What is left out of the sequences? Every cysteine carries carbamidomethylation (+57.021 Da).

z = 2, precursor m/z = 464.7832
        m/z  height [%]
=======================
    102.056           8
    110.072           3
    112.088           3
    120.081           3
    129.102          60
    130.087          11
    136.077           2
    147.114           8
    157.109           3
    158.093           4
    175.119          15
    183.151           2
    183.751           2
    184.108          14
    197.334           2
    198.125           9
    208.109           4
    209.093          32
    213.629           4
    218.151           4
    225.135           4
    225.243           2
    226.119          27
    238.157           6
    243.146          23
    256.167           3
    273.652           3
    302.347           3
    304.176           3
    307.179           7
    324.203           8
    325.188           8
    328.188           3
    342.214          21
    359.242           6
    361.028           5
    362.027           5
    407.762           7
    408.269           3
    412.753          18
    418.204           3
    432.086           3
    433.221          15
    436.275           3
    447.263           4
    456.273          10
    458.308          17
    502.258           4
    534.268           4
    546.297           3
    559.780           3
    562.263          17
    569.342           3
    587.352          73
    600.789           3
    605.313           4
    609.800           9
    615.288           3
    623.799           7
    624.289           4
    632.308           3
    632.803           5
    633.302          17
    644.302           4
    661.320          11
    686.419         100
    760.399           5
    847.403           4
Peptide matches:
1) NKVEVIAR (0.99)
Modified residues: none; Elemental formula: C40H73N13O12; Monoisotopic mass: 927.5502 Da; Precursor mass error: +1.8 ppm; Share of listed intensity explained: 49%; Cleavages seen: 6 of 7; Protein match: Large ribosomal subunit protein bL27m (MRP7, P12687); Position in protein: 355-362; Taxon: Saccharomyces cerevisiae; Neutral mass: 927.552 Da
Peak assignments: 686.419 y6 | 587.352 y5 | 226.119 b2-NH3 | 243.146 b2 | 342.214 b3 | 458.308 y4 | 175.119 y1 | 456.273 parent-NH3^2 | 324.203 b3-H2O | 325.188 b3-NH3 | 102.056 imm. E | 407.762 y7^2 | 359.242 y3 | 225.135 b2-H2O | 158.093 y1-NH3 | 112.088 imm. R-NH3 | 157.109 y1-H2O | 328.188 VEV internal | 569.342 y5-H2O
Probable second peptide in the scan: RFEEAVDRNEK [z=3] - 147.114 y1 | 304.176 b2 | 433.221 b3 | 546.297 y4 | 562.263 b4 | 633.302 b5 | 760.399 y6

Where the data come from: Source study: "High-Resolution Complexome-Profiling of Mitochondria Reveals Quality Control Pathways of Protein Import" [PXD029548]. The sample comes from Saccharomyces cerevisiae. Proteins were proteolysed with trypsin. What were the spectra measured on? Orbitrap Exploris 480.